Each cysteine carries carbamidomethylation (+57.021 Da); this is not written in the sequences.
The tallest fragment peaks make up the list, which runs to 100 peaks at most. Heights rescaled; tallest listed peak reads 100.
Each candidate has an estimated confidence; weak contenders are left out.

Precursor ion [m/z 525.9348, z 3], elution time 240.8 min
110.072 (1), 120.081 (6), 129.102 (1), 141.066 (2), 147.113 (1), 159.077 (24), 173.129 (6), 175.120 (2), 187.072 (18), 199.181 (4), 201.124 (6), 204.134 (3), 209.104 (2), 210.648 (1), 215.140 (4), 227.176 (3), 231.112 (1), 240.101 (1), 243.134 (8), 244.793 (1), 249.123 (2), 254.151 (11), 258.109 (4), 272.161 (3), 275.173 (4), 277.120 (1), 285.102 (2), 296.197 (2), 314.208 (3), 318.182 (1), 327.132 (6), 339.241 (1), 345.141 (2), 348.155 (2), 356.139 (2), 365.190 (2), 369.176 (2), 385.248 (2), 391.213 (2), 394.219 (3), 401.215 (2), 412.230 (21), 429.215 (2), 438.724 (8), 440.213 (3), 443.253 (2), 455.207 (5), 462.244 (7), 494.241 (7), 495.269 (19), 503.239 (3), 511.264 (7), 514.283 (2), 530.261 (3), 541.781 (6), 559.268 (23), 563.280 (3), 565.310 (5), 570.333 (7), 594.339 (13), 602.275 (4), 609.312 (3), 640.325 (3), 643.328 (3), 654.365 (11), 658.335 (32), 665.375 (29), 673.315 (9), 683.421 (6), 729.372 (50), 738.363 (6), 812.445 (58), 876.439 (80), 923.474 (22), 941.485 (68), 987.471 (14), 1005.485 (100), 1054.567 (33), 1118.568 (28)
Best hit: DAASLIEFAVM(+15.99)HAGK
Chance of being right: 99%
Modified residues: oxidation on M11; Chemical formula: C69H110N18O22S; Mass error: +4.0 ppm; Backbone bonds with an ion: 13 of 14; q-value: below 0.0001
Interpreted peaks: imm(H) = 110.072, imm(F) = 120.081, y1-H2O = 129.102, y1 = 147.113, a2 = 159.077, int SL-CO = 173.129, b2 = 187.072, int LI-CO = 199.181, int SL = 201.124, y2 = 204.134, int HA = 209.104, int IE-CO = 215.140, int LI = 227.176, b3-H2O = 240.101, int IE = 243.134, int EF-CO = 249.123, int ASL-H2O = 254.151, b3 = 258.109, int ASL = 272.161, y3 = 275.173, int EF = 277.120, int M(+15.99)H = 285.102, int SLI-H2O = 296.197, int SLI = 314.208, int FAV = 318.182, b4-H2O = 327.132, b4 = 345.141, int EFA = 348.155, int M(+15.99)HA = 356.139, y7++ = 365.190, int ASLI = 385.248, y4-H2O = 394.219, y4 = 412.230, y8++ = 438.724, b5-H2O = 440.213, int SLIE = 443.253, int AVM(+15.99)H = 455.207, y9-H2O++ = 494.241, y5-CH4SO = 495.269, y5 = 559.268, y6-CH4SO = 594.339, y6 = 658.335, y7-CH4SO = 665.375, y7 = 729.372, y8-CH4SO = 812.445, y8 = 876.439, y9-CH4SO = 941.485, y9-H2O = 987.471, y9 = 1005.485, y10-CH4SO = 1054.567, y10 = 1118.568

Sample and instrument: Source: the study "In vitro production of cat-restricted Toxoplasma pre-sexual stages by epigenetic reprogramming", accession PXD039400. Organisms in this study: Homo sapiens and Toxoplasma gondii RH. Sample conditions: strain: RH AP2XII-1 mAID / AP2XI-2 mAID; material: infected human foreskin fibroblast cells; genotype: AP2XII-1 and AP2XI-2 conditional double knockdown (auxin-inducible degron); treatment: indole-3-acetic acid (AP2 depletion); time: 48 h; medium: DMEM with 10% fetal bovine serum. Cleaved with trypsin. Instrument = Q Exactive HF.